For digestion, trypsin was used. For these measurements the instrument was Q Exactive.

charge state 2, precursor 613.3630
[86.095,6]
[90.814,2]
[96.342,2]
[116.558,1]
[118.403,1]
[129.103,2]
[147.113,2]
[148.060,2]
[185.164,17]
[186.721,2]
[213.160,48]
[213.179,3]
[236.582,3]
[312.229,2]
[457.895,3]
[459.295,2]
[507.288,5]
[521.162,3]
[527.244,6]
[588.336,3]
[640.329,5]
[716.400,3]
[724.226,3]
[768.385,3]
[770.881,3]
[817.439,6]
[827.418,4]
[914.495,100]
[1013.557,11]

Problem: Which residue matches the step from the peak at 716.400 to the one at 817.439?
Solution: The two peaks differ by 101.039; this matches threonine (T), residue mass 101.048.

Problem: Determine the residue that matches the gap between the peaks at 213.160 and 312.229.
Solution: The spacing comes out at 99.069. That corresponds to valine (V), residue mass 99.068.

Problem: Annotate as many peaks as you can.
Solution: y8 at 914.495; b2 at 213.160; a2 at 185.164; y9 at 1013.557; y7 at 817.439; L/I immonium at 86.095; PTQEA internal at 527.244; y9++ at 507.288; PTQEAI internal at 640.329; y6 at 716.400; y5 at 588.336; y1-H2O at 129.103; b3 at 312.229; y4 at 459.295; y1 at 147.113

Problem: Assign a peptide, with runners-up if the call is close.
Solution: VLVPTQEAIQK
Match probability: 0.99

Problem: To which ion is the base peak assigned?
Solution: It is y8 at m/z 914.495: the last 8 residues (PTQEAIQK), charge 1+.

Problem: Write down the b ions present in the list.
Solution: b2 and b3.

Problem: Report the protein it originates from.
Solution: Isocitrate lyase (aceA, P51066, Salmonella typhimurium), residues 202 to 212; the same sequence is also encoded elsewhere (other genes: 9).